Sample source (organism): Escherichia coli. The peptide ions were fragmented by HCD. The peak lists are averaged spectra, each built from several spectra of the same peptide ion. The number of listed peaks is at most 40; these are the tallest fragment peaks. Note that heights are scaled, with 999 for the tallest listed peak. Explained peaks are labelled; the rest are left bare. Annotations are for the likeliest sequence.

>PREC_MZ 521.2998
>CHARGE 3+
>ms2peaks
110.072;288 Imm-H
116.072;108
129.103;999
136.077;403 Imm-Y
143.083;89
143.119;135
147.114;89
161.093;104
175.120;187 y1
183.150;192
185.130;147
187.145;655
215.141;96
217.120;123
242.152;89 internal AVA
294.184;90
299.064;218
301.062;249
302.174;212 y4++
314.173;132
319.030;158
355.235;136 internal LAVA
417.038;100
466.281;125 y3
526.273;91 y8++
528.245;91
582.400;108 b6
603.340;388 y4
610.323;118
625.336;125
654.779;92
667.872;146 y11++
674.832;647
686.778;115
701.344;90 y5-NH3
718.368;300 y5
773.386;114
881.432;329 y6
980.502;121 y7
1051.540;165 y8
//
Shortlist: {"KVLAVAVYN[+0.9840]HYKR": "confident, 99%"}
Mods: deamidation on N9 | Share of listed intensity explained: 39%